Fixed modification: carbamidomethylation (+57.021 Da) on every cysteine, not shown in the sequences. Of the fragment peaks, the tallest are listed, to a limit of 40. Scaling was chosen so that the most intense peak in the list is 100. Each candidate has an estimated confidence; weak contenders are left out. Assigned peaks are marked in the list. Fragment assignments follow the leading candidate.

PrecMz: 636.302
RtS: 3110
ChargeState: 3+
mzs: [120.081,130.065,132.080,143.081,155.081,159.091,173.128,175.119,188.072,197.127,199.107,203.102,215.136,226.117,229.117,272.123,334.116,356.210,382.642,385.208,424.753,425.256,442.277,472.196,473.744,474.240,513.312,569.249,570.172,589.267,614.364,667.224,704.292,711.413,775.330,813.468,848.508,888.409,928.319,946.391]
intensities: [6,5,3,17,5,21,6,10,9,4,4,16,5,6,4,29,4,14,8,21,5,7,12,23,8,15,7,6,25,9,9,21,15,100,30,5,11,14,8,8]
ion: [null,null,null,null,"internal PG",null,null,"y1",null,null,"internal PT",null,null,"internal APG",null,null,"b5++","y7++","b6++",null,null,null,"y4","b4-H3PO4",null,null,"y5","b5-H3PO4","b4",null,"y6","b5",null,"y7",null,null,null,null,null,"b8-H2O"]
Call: RMS[Phospho]DPPLSTMPTAPGLR
Certainty: 99%
Modifications: phosphorylation on S3
Elemental formula: C77H132N23O27PS2
Calculated monoisotopic mass: 1905.8842 Da
Intensity explained: 49%
Backbone bonds with an ion: 8 of 16
Source protein: SH3 domain-binding protein 2 (SH3BP2, P78314)
Protein positions: 276-292
Measured neutral mass: 1905.884 Da

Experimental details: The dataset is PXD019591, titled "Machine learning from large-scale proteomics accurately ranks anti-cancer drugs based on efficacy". The sample is from Homo sapiens. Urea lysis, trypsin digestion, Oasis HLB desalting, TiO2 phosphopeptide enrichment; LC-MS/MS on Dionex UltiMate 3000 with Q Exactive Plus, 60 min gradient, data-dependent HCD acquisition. Proteolytic enzyme: trypsin. Spectrometer: Q Exactive Plus.